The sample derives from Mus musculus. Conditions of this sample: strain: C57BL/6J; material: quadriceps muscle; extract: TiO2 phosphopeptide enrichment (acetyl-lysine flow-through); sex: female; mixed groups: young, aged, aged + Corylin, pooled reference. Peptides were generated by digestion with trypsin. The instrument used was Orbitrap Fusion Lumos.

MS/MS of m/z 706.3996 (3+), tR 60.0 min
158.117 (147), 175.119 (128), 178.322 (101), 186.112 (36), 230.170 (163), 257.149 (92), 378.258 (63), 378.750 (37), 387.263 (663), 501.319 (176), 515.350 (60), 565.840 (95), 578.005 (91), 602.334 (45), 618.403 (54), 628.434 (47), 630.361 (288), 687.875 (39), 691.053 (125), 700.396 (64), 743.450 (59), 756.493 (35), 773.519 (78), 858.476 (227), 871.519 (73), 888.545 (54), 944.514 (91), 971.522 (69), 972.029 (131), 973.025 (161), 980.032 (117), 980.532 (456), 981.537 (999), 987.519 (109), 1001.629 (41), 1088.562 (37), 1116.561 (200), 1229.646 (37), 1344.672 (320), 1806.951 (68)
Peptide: (tmt)-IAEK(lac)DEEIDQLK(tmt)R - 70%
Measured neutral mass: 2116.177 Da
Identified fragments: y(1) = 175.119, y(4) = 773.519, y(4)(2+) = 387.263, y(5) = 888.545, y(6) = 1001.629, y(6)(2+) = 501.319, y(7)(2+) = 565.840, y(8)(2+) = 630.361, y(9)(2+) = 687.875, b(4) = 743.450, b(5) = 858.476, b(6) = 987.519, b(7) = 1116.561, b(8) = 1229.646, b(9) = 1344.672, y(2)-17 = 515.350, y(3)-17 = 628.434, y(4)-17 = 756.493, y(4)-17(2+) = 378.750, y(5)-17 = 871.519, a(7) = 1088.562, precursor-18(3+) = 700.396, intact tag = 230.170